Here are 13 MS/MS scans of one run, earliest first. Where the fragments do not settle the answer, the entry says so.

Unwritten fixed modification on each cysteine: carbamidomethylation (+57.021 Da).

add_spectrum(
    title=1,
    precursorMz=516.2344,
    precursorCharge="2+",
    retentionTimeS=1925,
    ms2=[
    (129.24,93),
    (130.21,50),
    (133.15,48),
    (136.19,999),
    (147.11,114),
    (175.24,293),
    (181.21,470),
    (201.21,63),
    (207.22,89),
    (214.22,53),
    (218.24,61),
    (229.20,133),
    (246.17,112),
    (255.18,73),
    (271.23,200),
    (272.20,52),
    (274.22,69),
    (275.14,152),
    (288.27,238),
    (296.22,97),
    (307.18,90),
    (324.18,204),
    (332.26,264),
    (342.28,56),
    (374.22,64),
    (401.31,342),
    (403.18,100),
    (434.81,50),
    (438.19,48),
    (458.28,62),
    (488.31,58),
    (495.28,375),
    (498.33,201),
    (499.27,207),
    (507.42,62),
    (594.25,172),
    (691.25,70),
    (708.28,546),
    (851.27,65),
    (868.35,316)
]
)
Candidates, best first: {"YCNVYGGAK": "very high, 99%"}
Organism: Salmonella phage
Labelled peaks: 147.11 = y1, 201.21 = y2-NH3, 218.24 = y2, 275.14 = y3, 296.22 = a2, 324.18 = b2, 332.26 = y4, 434.81 = y8²⁺, 438.19 = b3, 495.28 = y5, 507.42 = prec-H2O²⁺, 594.25 = y6, 691.25 = y7-NH3, 708.28 = y7, 851.27 = y8-NH3, 868.35 = y8

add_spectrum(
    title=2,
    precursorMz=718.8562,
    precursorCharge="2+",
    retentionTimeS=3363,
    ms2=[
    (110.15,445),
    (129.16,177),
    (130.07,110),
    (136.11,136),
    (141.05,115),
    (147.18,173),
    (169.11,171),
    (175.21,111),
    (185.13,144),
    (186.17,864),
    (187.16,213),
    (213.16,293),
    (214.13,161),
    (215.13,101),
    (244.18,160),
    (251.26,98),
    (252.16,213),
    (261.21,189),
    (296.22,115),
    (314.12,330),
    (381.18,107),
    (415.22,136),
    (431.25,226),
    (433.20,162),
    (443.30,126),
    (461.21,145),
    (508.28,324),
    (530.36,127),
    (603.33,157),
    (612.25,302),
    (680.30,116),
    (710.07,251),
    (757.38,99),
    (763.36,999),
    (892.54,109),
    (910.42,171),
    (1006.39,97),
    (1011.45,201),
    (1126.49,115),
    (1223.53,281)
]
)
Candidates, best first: {"NVPDTFPSAPTYK": "very high, 99%"}
Organism: Salmonella phage
Labelled peaks: 129.16 = y1-H2O, 136.11 = Y immonium, 147.18 = y1, 186.17 = a2, 214.13 = b2, 508.28 = y4, 603.33 = y11-H2O²⁺, 612.25 = y11²⁺, 710.07 = prec-H2O²⁺, 763.36 = y7, 910.42 = y8, 1011.45 = y9, 1126.49 = y10, 1223.53 = y11

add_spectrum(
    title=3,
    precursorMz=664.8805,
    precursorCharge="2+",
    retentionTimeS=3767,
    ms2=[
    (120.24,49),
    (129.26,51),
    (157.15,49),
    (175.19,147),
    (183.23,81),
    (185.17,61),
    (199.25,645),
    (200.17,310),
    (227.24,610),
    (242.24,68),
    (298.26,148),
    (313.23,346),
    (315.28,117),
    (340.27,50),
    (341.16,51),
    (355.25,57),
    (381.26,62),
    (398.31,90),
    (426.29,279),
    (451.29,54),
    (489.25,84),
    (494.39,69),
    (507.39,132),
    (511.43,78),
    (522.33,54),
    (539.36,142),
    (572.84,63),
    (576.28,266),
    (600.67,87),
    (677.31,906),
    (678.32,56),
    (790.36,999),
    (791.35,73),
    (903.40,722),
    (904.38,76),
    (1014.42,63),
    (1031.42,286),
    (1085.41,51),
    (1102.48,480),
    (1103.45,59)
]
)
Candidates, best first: {"LLAQLITSNAER": "very high, 99%"}
Organism: Salmonella phage
Labelled peaks: 157.15 = y1-H2O, 175.19 = y1, 199.25 = a2, 227.24 = b2, 298.26 = b3, 398.31 = a4, 426.29 = b4, 489.25 = y4, 507.39 = y9-H2O²⁺, 511.43 = a5, 522.33 = b5-NH3, 539.36 = b5, 576.28 = y5, 677.31 = y6, 678.32 = y6 13C, 790.36 = y7, 791.35 = y7 13C, 903.40 = y8, 904.38 = y8 13C, 1031.42 = y9, 1102.48 = y10, 1103.45 = y10 13C

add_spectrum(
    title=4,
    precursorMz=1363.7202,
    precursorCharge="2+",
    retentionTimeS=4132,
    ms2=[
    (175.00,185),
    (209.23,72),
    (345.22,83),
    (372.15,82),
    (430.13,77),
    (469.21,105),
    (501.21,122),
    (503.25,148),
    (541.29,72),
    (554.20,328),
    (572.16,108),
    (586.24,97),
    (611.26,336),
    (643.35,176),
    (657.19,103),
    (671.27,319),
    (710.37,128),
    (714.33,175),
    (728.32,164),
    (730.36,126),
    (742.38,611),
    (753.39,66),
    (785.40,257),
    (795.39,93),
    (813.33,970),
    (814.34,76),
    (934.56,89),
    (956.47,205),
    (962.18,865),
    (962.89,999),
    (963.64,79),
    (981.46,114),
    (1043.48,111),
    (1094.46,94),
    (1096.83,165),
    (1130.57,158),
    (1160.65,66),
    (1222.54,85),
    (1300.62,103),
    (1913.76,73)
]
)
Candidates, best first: {"LKEYHAAPALQGFGISSPEQVSAAVR": "very high, 99%"}
Labelled peaks: 175.00 = y1, 345.22 = y3, 503.25 = y5, 643.35 = a5, 671.27 = b5, 714.33 = a6, 730.36 = y7, 742.38 = b6, 785.40 = a7, 795.39 = b7-H2O, 813.33 = b7, 814.34 = b7 13C, 934.56 = b18²⁺, 956.47 = y9, 981.46 = b9, 1043.48 = y10, 1094.46 = b10, 1096.83 = y22²⁺, 1130.57 = y11, 1222.54 = b11, 1300.62 = y13, 1913.76 = y19

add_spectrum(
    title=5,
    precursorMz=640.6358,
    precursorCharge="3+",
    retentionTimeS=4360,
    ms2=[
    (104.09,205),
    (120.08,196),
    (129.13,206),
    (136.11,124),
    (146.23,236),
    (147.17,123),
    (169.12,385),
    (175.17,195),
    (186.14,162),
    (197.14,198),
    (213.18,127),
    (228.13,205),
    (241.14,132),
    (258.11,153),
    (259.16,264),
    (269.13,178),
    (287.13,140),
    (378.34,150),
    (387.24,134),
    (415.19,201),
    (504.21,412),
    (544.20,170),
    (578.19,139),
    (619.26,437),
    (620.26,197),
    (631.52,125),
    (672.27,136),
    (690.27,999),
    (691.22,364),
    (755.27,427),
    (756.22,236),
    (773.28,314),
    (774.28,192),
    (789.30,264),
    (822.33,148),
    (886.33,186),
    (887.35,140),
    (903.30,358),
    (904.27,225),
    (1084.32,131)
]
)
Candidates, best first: {"(ac)-MIQEQTMLNVADNSGAR": "very high, 99%"}
Labelled peaks: 104.09 = M immonium, 175.17 = y1, 228.13 = y2-H2O, 259.16 = a2, 269.13 = b2-H2O, 287.13 = b2, 387.24 = a3 or b6²⁺, 415.19 = b3, 504.21 = y5, 544.20 = b4, 619.26 = y6, 620.26 = y6 13C, 672.27 = b5, 690.27 = y7, 691.22 = y7 13C, 755.27 = b6-H2O, 756.22 = b6-H2O 13C, 773.28 = b6, 774.28 = b6 13C, 789.30 = y8, 886.33 = b7-H2O or y9-NH3, 903.30 = y9

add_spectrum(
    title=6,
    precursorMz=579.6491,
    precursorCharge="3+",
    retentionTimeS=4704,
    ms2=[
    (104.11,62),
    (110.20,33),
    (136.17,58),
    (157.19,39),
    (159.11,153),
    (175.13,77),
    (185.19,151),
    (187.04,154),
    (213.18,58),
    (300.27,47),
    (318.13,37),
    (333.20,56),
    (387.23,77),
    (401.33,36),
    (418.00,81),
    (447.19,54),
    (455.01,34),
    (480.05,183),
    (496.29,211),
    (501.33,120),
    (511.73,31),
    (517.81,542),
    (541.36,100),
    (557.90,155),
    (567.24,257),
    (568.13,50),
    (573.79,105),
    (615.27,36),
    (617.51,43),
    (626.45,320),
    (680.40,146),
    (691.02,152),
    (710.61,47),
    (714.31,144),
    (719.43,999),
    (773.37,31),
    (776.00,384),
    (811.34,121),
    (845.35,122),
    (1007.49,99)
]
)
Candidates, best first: {"DALGEHILDRVETIR": "very high, 99%"}
Labelled peaks: 110.20 = H immonium, 157.19 = y1-H2O, 159.11 = a2, 175.13 = y1, 187.04 = b2, 300.27 = b3, 387.23 = y6²⁺, 418.00 = y10³⁺, 480.05 = y12³⁺, 501.33 = y8²⁺ or y4-NH3, 517.81 = y13³⁺, 541.36 = y14³⁺, 557.90 = y9²⁺, 573.79 = prec-H2O³⁺, 626.45 = y10²⁺, 691.02 = y11²⁺, 710.61 = y12-H2O²⁺, 719.43 = y12²⁺, 773.37 = y6, 776.00 = y13²⁺, 811.34 = y14²⁺

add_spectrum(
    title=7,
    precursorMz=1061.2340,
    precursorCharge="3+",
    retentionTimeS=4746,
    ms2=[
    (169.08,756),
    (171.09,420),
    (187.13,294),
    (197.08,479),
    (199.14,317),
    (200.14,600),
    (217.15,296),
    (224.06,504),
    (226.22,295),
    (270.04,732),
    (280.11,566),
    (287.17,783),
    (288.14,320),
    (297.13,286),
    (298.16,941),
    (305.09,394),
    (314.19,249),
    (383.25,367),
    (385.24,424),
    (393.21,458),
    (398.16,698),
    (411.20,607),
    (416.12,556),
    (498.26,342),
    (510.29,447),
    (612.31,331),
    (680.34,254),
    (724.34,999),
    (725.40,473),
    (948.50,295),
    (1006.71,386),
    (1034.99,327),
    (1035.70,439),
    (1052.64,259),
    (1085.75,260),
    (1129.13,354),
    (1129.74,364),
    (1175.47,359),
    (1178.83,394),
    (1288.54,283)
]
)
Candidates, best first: {"ESAQPVTIVSTGPQTNVALLLNSHPELHTK": "very high, 99%"}
Labelled peaks: 217.15 = b2, 270.04 = b3-H2O, 314.19 = y5²⁺, 385.24 = y3, 398.16 = b4-H2O, 416.12 = b4, 498.26 = y4, 612.31 = b6, 724.34 = y6, 725.40 = y6 13C, 948.50 = y8, 1006.71 = y18²⁺, 1034.99 = y19²⁺, 1085.75 = y20²⁺, 1129.13 = y21²⁺, 1175.47 = y10, 1178.83 = y22²⁺, 1288.54 = y11

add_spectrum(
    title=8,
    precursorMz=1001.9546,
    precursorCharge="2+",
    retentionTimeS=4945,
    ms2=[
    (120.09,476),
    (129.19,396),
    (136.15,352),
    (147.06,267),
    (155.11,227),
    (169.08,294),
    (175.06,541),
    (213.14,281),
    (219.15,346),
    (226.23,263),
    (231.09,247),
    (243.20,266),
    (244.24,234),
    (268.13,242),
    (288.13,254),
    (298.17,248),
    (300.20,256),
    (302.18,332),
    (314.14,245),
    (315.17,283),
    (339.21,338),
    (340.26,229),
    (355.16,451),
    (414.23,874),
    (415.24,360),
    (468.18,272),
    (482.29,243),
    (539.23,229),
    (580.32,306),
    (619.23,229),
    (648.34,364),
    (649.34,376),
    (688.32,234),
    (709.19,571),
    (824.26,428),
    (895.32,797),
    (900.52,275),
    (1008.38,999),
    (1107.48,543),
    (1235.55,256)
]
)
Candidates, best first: {"FATEGMMQVLADEYQNR": "very high, 99%"}
Labelled peaks: 136.15 = Y immonium, 175.06 = y1, 219.15 = b2, 302.18 = b3-H2O, 580.32 = y4, 619.23 = b6-H2O, 709.19 = y5, 824.26 = y6, 895.32 = y7, 1008.38 = y8, 1107.48 = y9, 1235.55 = y10

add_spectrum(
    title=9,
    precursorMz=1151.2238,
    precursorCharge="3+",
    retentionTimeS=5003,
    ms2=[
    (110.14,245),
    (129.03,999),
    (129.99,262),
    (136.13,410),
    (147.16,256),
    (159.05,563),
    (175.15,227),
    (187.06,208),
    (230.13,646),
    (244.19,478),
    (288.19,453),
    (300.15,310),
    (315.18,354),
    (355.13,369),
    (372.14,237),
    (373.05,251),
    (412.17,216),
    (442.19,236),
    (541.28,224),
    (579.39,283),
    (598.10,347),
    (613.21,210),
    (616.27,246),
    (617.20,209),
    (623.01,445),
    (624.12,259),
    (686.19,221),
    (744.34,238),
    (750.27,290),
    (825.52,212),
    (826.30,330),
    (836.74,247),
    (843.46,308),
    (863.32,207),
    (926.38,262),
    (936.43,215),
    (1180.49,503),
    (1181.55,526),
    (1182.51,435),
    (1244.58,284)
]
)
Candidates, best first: {"EGWQDKVEVLSSGADDYVTKPFHIEEVM(ox)AR": "high, 90%"}
Labelled peaks: 110.14 = H immonium, 136.13 = Y immonium, 159.05 = W immonium, 175.15 = y1, 187.06 = b2, 355.13 = b3-H2O, 373.05 = b3, 598.10 = b5-H2O, 616.27 = b5, 623.01 = y10²⁺, 744.34 = b6, 750.27 = y6, 826.30 = b7-NH3, 843.46 = b7, 863.32 = y7, 926.38 = y15²⁺, 1244.58 = y10

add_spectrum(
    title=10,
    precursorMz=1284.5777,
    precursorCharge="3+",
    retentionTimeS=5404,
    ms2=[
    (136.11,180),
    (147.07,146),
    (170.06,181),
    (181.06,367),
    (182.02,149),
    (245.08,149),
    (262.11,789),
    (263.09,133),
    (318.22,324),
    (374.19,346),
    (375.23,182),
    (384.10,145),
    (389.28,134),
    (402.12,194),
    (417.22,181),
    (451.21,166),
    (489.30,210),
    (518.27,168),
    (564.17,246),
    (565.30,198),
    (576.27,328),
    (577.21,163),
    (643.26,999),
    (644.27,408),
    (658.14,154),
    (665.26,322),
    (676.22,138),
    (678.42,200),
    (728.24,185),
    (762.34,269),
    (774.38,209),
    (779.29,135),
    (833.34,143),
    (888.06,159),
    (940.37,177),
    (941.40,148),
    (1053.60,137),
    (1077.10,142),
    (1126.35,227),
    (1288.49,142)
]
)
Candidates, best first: {"NM(ox)SADTDYSIAEAAFNKGETAM(ox)TINGPWAWSNIDK": "low, 60%"}
Labelled peaks: 136.11 = Y immonium, 147.07 = y1, 262.11 = y2 or b2, 375.23 = y3, 402.12 = b4-H2O, 417.22 = y7²⁺, 489.30 = y4, 576.27 = y5, 577.21 = y5 13C, 762.34 = y6, 833.34 = y7

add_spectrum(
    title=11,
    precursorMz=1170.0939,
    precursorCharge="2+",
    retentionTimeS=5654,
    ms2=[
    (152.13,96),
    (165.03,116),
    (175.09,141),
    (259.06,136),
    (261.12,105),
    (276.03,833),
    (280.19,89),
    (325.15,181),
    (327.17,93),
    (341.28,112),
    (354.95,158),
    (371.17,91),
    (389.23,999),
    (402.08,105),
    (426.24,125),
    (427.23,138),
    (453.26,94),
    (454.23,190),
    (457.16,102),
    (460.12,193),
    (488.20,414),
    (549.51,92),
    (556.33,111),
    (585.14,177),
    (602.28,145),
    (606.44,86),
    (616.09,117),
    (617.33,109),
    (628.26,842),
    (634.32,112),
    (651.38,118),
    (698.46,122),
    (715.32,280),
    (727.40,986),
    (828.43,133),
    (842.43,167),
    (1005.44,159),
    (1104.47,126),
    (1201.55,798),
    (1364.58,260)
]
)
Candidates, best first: {"M(ox)QLVNLLM(ox)YPVYDVPEQVR": "very high, 99%"}
Organism: Salmonella phage
Labelled peaks: 175.09 = y1, 259.06 = b2-NH3, 276.03 = b2, 371.17 = b3-H2O, 389.23 = b3, 402.08 = y3, 460.12 = a4, 488.20 = b4, 585.14 = b5-NH3, 602.28 = b5, 628.26 = y5, 715.32 = b6, 727.40 = y6, 828.43 = b7, 842.43 = y7, 1005.44 = y8, 1104.47 = y9, 1201.55 = y10, 1364.58 = y11

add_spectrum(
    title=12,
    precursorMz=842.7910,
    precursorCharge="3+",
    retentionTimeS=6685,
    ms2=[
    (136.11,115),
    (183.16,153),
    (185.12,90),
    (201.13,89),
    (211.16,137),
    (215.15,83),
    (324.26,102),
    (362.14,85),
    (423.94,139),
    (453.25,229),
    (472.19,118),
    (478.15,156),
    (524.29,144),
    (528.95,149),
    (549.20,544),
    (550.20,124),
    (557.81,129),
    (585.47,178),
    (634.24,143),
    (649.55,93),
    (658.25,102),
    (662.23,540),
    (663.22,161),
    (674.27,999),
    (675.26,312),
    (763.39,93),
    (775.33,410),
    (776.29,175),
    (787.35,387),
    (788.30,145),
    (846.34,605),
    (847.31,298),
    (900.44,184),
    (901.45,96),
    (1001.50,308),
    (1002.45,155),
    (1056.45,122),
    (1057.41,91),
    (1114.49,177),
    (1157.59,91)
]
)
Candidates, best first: {"(pyro)-QHNDAILAPLIEAGVTLLPNTSGAK": "very high, 99%"}
Labelled peaks: 201.13 = y2-NH3, 362.14 = y4, 423.94 = b8²⁺, 472.19 = b9²⁺, 478.15 = b4, 528.95 = b10²⁺, 549.20 = b5, 550.20 = b5 13C, 585.47 = b11²⁺, 634.24 = a6, 662.23 = b6, 663.22 = b6 13C, 674.27 = y7, 675.26 = y7 13C, 763.39 = b15²⁺, 775.33 = b7, 776.29 = b7 13C, 787.35 = y8, 788.30 = y8 13C, 846.34 = b8, 847.31 = b8 13C, 900.44 = y9, 901.45 = y9 13C, 1001.50 = y10, 1002.45 = y10 13C, 1056.45 = b10, 1057.41 = b10 13C, 1157.59 = y12

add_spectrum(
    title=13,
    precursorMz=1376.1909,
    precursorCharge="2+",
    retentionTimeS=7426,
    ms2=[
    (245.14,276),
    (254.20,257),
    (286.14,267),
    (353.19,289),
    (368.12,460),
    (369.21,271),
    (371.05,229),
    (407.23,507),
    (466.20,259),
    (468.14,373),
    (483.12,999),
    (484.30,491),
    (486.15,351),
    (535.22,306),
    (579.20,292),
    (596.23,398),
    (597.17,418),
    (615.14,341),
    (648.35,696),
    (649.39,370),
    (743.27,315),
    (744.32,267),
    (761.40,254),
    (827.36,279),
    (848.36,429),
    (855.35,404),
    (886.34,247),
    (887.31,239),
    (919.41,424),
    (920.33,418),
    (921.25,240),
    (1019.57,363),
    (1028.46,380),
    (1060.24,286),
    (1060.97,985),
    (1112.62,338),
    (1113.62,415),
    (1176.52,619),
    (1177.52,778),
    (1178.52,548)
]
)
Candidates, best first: {"EASTDEPGVNDLFTVGTVASILQM(ox)LK": "high, 90%"}
Labelled peaks: 371.05 = b4-H2O, 407.23 = y3, 486.15 = b5-H2O, 535.22 = y4, 615.14 = b6-H2O, 648.35 = y5, 649.39 = y5 13C, 743.27 = y6-H2O, 761.40 = y6, 848.36 = y7, 886.34 = b9, 919.41 = y8, 1060.24 = y20²⁺, 1176.52 = y11

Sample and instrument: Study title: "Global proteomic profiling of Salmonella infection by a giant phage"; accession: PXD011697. Species sampled: Salmonella phage SPN3US. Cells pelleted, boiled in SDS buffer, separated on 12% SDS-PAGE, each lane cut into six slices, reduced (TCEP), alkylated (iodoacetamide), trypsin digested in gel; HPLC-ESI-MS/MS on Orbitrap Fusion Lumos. Recorded for this sample: material: cells; medium: M9CA medium with glucose. Proteolysis: trypsin. Measured on Orbitrap Fusion Lumos. Low-resolution MS/MS; allow 0.5 m/z on fragment masses.